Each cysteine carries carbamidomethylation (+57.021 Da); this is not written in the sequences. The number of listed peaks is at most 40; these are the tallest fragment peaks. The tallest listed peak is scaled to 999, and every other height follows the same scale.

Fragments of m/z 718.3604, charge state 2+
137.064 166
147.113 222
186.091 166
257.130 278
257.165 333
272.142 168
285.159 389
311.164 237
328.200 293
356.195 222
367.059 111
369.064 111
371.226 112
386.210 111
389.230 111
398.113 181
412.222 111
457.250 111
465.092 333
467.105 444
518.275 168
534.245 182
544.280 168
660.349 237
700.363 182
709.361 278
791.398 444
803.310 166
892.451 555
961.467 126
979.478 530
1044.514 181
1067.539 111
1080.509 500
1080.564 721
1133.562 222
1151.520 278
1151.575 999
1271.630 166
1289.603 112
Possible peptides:
#1 GGAVATSTMAAEEIK (confident)
Mods: none
Formula: C59H102N16O23S
Calculated mass: 1434.7024 Da
Error: +2.6 ppm
Backbone bonds with an ion: 9 of 14
Species: Escherichia coli
Specificity: one end was not made by the enzyme
Residues whose order the peaks leave open: G1-A3, E12-I14
Fragment annotation: [(147.113, "y1"), (518.275, "y4"), (660.349, "y6"), (791.398, "y7"), (892.451, "y8"), (979.478, "y9"), (1080.509, "y10"), (1151.575, "y11"), (186.091, "b3"), (285.159, "b4"), (356.195, "b5"), (544.280, "b7"), (1289.603, "b14"), (371.226, "y3-H2O"), (961.467, "y9-H2O"), (1133.562, "y11-H2O"), (328.200, "a5"), (709.361, "parent-H2O²⁺")]

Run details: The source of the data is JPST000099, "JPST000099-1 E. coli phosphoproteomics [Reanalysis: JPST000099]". Sample: Escherichia coli. Enzymatic digestion was performed using trypsin. The instrument in this experiment was TripleTOF 5600.